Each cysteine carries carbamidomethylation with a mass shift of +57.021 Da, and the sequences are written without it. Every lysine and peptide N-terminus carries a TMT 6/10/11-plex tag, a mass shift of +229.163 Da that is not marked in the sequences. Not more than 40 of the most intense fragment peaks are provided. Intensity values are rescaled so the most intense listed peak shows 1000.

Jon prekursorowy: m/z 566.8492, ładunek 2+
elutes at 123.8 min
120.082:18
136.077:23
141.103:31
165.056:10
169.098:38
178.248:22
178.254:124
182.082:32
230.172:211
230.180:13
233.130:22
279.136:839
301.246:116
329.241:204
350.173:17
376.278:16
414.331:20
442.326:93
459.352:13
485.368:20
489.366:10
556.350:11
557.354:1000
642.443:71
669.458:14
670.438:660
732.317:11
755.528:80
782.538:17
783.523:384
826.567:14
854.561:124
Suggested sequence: VIDLLAPY
Match confidence: 0.99
Other contenders: none
Chemical formula: C52[13C]4H90N9[15N]O14 | Explained intensity: 92% | Bonds covered: 7 of 7 | Source protein: ATP synthase subunit beta (atpD, B8FZ34) | Protein's organism: Desulfitobacterium hafniense | Observed mass: 1131.684 Da | Peptide ends: one end was not made by the enzyme | Residues the ladder does not order: none
Ions assigned: 136.077 = immonium Y | 141.103 = int AP-CO | 169.098 = int AP | 182.082 = y1 | 230.172 = intact tag | 279.136 = y2 | 301.246 = a1 | 329.241 = b1 | 350.173 = y3 | 414.331 = a2 | 442.326 = b2 | 557.354 = b3 | 642.443 = a4 | 670.438 = b4 | 755.528 = a5 | 783.523 = b5 | 826.567 = a6 | 854.561 = b6

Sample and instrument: Sample source (organism): Desulfitobacterium hafniense DCB-2. Conditions of this sample: strain: DCB-2; material: cells; extract: OFF-Gel peptide fraction; fraction: 01. Peptides were produced with trypsin as the protease. Fragment spectra were generated by HCD and measured on Orbitrap Fusion Lumos.